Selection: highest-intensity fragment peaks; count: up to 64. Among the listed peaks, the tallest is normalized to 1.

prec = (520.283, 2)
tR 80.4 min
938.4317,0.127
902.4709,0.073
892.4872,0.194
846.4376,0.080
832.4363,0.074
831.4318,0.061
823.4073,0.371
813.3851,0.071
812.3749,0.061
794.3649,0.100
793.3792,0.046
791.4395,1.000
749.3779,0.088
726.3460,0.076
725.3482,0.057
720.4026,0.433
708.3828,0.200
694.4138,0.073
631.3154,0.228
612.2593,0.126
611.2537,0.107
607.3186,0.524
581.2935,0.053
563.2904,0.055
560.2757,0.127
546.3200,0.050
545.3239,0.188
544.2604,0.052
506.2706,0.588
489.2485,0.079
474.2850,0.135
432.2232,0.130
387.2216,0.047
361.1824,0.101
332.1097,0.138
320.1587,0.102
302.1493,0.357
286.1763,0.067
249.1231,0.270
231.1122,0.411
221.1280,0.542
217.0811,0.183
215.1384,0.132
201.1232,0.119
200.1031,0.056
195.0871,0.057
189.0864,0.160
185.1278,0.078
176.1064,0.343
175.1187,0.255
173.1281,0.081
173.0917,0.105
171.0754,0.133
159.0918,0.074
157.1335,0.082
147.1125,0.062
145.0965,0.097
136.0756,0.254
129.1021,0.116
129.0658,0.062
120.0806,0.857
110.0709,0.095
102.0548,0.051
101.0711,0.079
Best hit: FTALTPSFR - 99%
PTMs: none
Formula: C49H74N12O13
Monoisotopic mass: 1038.5498 Da
Matched intensity: 56%
Cleavages seen: 6 of 8
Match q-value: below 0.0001
Measured neutral mass: 1038.551 Da
Fragment ions:
imm F	120.0806
TA-CO internal	145.0965
AL-CO internal	157.1335
TA internal	173.0917
y(1)+	175.1187
AL internal	185.1278
LT internal	215.1384
a(2)+	221.1280
b(2)-H2O+	231.1122
b(2)+	249.1231
TAL internal	286.1763
b(3)-H2O+	302.1493
b(3)+	320.1587
y(7)-H2O++	387.2216
y(4)-NH3+	489.2485
y(4)+	506.2706
y(5)+	607.3186
y(6)+	720.4026
y(7)+	791.4395
y(8)+	892.4872
Likely co-fragmented peptide: TDDYAWLR, charge 2, m/z 520.24; its peaks: b(2)+ 217.0811, b(3)+ 332.1097, y(3)+ 474.2850, y(5)+ 708.3828, y(6)+ 823.4073, y(7)+ 938.4317

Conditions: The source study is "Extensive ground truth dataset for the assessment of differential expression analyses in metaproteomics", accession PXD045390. Enzyme: trypsin. Data were collected with HCD fragmentation on Orbitrap Exploris 480.